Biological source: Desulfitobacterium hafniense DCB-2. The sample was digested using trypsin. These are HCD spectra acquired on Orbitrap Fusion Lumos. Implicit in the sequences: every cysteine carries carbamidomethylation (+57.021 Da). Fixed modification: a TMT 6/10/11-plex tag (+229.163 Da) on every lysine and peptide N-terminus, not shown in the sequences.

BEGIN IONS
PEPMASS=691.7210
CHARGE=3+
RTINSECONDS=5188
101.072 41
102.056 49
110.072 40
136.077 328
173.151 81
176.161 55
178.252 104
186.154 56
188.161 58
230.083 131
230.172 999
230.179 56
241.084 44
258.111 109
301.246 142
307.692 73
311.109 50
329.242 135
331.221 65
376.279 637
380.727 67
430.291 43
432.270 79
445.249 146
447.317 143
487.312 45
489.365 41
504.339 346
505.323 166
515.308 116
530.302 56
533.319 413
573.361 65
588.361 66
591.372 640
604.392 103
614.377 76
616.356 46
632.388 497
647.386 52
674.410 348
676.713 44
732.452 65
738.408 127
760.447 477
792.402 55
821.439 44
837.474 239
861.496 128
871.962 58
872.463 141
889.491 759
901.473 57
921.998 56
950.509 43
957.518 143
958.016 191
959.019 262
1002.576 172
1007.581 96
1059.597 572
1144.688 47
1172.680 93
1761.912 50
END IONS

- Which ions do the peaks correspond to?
  * 376.279 = y1
* 447.317 = y2
* 504.339 = y3
* 591.372 = y4
* 738.408 = y5
* 901.473 = y6
* 331.221 = b1
* 432.270 = b2
* 533.319 = b3
* 632.388 = b4
* 760.447 = b5
* 889.491 = b6
* 1002.576 = b7
* 1059.597 = b8
* 1172.680 = b9
* 430.291 = y2-17
* 487.312 = y3-17
* 573.361 = y4-18
* 674.410 = y5-64
* 837.474 = y6-64
* 1007.581 = y8-64
* 515.308 = b3-18
* 614.377 = b4-18
* 872.463 = b6-17
* 505.323 = a3
* 604.392 = a4
* 732.452 = a5
* 861.496 = a6
* 1144.688 = a9
* 258.111 = QE internal
* 311.109 = YM[Oxidation] internal
* 101.072 = immonium Q
* 102.056 = immonium E
* 136.077 = immonium Y
* 230.172 = tag ion

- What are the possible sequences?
  * TTTVQELGLYM[Oxidation]SGAK (confident)